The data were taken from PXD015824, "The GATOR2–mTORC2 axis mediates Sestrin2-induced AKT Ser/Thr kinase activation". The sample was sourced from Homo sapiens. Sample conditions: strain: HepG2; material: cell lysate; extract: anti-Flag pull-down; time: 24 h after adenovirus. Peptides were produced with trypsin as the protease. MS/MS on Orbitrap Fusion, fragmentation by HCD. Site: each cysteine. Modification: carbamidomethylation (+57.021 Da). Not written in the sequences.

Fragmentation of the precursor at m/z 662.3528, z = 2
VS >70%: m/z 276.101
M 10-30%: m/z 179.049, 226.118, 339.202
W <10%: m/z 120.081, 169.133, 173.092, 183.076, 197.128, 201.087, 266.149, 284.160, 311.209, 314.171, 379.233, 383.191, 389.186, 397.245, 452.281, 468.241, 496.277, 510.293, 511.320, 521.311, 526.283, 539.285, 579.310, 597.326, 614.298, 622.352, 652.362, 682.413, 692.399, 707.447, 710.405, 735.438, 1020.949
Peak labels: internal PV-28 169.133, a2 173.092, y1 179.049, b2-18 183.076, internal PV 197.128, b2 201.087, internal PQ 226.118, internal PVS-18 266.149, y2 276.101, internal PVS 284.160, b3 314.171, internal LPQ 339.202, y3 389.186, internal LPVS 397.245, b5 510.293, b6-18 579.310, b6 597.326, y5 614.298, internal PVSLPQ 622.352, a7 682.413, b7-18 692.399, b7 710.405
Suggested sequence: EALPVSLPQIPC
Posterior probability: 99%
Modifications: only the fixed ones
Elemental formula: C59H98N14O18S
Calculated mass: 1322.6904 Da
Precursor error: +0.5 ppm
Explained intensity: 84%
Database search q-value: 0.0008
Protein: Probable ATP-dependent RNA helicase DDX20 (DDX20, Q9UHI6)
Position in protein: 566-577
Precursor neutral mass: 1322.691 Da
Order taken from the database: E1-A2, P4-V5, P8-Q9